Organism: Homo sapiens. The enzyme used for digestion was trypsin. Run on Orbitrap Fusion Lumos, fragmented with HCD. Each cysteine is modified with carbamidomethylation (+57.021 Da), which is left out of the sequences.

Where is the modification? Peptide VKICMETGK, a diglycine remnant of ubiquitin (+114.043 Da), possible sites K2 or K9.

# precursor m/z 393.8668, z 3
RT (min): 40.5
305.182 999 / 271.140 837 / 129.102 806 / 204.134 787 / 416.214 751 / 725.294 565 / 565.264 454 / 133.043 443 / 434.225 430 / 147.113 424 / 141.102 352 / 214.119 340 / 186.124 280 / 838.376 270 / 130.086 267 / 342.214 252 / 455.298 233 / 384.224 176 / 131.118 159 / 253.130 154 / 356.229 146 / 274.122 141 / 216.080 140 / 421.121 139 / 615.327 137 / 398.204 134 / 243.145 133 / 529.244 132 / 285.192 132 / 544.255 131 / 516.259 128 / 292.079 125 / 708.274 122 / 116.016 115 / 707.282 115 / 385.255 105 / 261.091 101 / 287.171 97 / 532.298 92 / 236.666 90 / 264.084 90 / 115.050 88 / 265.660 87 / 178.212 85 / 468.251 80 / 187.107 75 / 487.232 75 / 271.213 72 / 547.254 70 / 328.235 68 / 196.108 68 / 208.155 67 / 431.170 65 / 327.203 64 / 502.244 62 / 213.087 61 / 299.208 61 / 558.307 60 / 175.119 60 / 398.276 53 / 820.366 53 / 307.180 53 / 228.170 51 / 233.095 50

y2 at 204.134, y3 at 305.182 and y6 at 725.294 can be explained by K2 but not by K9. The modification lies on K2, hence VK[GG]ICMETGK.

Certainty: very strong
Peak assignments:
* 129.102 = y1-H2O
* 130.086 = y1-NH3
* 133.043 = immonium C(cam)
* 147.113 = y1
* 186.124 = y2-H2O
* 187.107 = y2-NH3
* 204.134 = y2
* 233.095 = internal ME-CO
* 261.091 = internal ME
* 264.084 = internal CM-CO
* 274.122 = internal IC
* 287.171 = y3-H2O
* 292.079 = internal CM
* 305.182 = y3
* 328.235 = internal K[GG]I-CO
* 342.214 = b2
* 356.229 = internal K[GG]I
* 416.214 = y4-H2O
* 421.121 = internal CME
* 434.225 = y4
* 455.298 = b3
* 516.259 = internal K[GG]IC
* 547.254 = y5-H2O
* 565.264 = y5
* 615.327 = b4
* 707.282 = y6-H2O
* 708.274 = y6-NH3
* 725.294 = y6
* 820.366 = y7-H2O
* 838.376 = y7